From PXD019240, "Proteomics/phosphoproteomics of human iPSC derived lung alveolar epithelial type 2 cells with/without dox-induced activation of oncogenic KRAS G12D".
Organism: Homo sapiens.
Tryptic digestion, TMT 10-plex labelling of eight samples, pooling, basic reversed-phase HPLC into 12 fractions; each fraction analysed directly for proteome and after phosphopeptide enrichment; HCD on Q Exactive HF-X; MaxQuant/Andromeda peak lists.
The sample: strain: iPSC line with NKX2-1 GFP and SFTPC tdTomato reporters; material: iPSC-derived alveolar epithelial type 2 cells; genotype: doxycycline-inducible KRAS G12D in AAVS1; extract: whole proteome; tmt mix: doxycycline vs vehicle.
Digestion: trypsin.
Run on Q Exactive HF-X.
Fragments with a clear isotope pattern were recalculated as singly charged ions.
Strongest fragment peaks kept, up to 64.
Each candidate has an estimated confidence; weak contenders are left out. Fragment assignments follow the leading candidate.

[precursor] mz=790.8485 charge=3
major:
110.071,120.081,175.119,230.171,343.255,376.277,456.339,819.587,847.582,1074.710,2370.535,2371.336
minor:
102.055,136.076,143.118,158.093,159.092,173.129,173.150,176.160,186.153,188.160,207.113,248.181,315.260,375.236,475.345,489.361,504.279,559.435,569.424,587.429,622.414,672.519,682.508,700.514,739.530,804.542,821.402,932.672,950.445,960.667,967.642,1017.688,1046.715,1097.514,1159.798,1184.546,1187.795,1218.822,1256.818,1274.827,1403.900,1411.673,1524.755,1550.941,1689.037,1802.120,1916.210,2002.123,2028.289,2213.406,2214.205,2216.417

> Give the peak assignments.
- 230.171: tag ion
- 315.260: a1
- 343.255: b1
- 376.277: y1
- 456.339: b2
- 489.361: y2
- 569.424: b3
- 682.508: b4
- 739.530: b5
- 804.542: y5
- 967.642: b7
- 1218.822: y7
- 1403.900: y9
- 1689.037: y12
- 1802.120: y13
- 2028.289: y15
- 2370.535: p

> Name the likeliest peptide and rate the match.
(tmt)-ILLLGLDNAGK(tmt)TTLLK(tmt)
Posterior probability: 99%